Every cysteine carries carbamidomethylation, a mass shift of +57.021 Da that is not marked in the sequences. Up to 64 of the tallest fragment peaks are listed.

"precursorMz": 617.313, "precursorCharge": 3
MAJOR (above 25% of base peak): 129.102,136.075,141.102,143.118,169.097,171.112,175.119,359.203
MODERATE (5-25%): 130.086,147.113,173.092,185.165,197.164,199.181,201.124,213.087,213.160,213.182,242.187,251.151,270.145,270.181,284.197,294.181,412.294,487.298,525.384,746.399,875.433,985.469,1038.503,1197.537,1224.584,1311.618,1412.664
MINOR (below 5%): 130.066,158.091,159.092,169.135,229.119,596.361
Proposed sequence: GIVPATSWYEMQKPSR 70%; else GLVPATSWYEMQKPSR 30%
Labelled peaks (top candidate): {"136.075": "immonium Y", "141.102": "PA-CO internal", "143.118": "a_2", "158.091": "y_1-NH3", "159.092": "immonium W", "169.097": "PA internal", "171.112": "b_2", "173.092": "AT internal", "175.119": "y_1", "185.165": "IV-CO internal", "213.160": "IV internal", "242.187": "a_3", "270.145": "PAT internal", "270.181": "b_3", "359.203": "y_3", "487.298": "y_4", "746.399": "y_6", "875.433": "y_7", "1038.503": "y_8", "1224.584": "y_9", "1311.618": "y_10", "1412.664": "y_11"}

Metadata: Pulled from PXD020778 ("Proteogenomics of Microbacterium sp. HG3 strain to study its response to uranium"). The material is from Microbacterium sp. The sample: strain: HG3. Enzymatic digestion was performed using trypsin. Which instrument? Q Exactive HF.